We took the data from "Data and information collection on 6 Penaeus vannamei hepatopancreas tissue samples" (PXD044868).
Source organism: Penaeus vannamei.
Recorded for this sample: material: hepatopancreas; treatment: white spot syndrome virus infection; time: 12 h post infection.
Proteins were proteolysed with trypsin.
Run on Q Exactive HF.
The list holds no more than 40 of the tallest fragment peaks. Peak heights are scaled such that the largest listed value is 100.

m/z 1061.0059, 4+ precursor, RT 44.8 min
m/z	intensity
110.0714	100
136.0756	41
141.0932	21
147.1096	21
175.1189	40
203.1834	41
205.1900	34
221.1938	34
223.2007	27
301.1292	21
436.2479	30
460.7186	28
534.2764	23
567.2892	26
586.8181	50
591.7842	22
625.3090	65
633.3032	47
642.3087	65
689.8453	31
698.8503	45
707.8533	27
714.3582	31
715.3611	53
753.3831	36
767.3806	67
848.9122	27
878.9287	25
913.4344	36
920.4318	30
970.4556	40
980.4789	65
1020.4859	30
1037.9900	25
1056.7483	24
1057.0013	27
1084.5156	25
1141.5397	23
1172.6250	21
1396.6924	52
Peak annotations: [(110.07, "imm. H"), (136.08, "imm. Y"), (175.12, "y_1"), (301.13, "HY internal"), (460.72, "b_5++"), (534.28, "b_2"), (586.82, "y_6++"), (591.78, "b_7++"), (625.31, "y_4"), (633.30, "b_8-H2O++"), (642.31, "b_8++"), (689.85, "b_9-H2O++"), (698.85, "b_9++"), (753.38, "y_9++"), (767.38, "b_10++"), (848.91, "b_11++"), (913.43, "b_12++"), (920.43, "b_5"), (970.46, "b_13++"), (980.48, "y_13++"), (1020.49, "y_22+++"), (1037.99, "y_14++"), (1056.75, "prec-NH3++++"), (1057.00, "prec-NH3++++ 13C"), (1141.54, "b_16++"), (1172.63, "y_6"), (1396.69, "b_9")]
Ranked matches: {"[iTRAQ8plex]-NDRDDYVTIHYENVQDGYAYAFDK[iTRAQ8plex]DTYWR": 0.99}
Calculated mass: 4240.0024 Da
Precursor error: -1.9 ppm
Cleavages seen: 15 of 28
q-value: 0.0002
Protein: Metalloendopeptidase (C7M84_020532, A0A3R7QAF3)
Location: 166-194
Observed mass: 4239.994 Da